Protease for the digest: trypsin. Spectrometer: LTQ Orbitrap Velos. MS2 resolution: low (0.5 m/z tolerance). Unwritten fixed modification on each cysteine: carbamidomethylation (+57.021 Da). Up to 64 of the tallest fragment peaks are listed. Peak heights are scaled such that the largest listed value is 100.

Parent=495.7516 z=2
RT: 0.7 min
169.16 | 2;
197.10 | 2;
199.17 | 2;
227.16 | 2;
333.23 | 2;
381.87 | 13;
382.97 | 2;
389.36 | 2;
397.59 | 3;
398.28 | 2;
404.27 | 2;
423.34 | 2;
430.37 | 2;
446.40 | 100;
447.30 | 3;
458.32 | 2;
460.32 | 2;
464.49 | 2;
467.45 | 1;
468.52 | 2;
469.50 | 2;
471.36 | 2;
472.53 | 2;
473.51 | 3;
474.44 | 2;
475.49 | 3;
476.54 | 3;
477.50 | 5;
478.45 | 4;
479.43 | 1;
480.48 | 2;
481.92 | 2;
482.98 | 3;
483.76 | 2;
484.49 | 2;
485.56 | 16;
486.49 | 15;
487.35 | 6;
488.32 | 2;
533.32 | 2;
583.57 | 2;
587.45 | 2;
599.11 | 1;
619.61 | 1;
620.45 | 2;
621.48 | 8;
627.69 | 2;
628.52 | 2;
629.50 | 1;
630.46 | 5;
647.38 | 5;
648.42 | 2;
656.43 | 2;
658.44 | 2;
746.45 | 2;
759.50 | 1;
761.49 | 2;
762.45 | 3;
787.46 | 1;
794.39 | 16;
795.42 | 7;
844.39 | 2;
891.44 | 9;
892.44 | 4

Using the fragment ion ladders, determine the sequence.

Precursor m/z 495.7516 at 2+ works out to 989.489 Da neutral mass.

y series, C-terminal end first, starting from the mass of water plus a proton (19.018):
y ion 404.27: +385.25 = an unassigned stretch
y ion 533.32: +129.05 = E
y ion 647.38: +114.06 = N
y ion 794.39: +147.01 = F
y ion 891.44: +97.05 = P
From the last y ion to the whole peptide (MH+): 99.06 = V

b series, read from the N-terminus, beginning at a proton (1.007):
b2 197.10: +196.09 = a gap that fits P + V (order open)
b ion 844.39: +647.29 = an unassigned stretch
From the last b ion to the whole peptide (MH+ - H2O): 128.10 = K/Q

Given the precursor mass, the b ion at 844.39 and the y ion at 404.27 break bonds that are 257.16 apart: a gap that fits A + W, or C(+57.02) + P, or E + K/Q, or R + T (order open)

So far the sequence reads VPFNE<257.16>(K/Q), with masses in place of the unread parts.

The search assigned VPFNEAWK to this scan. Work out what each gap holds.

The gap of 257.16 is AW, calculated 257.116.
The whole peptide comes to 989.497 Da, against 989.489 measured.

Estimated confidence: 99%
Explained peaks: 404.27: y3; 533.32: y4; 647.38: y5; 794.39: y6; 891.44: y7; 446.40: y7++; 197.10: b2; 844.39: b7; 648.42: y5 M+1; 795.42: y6 M+1; 892.44: y7 M+1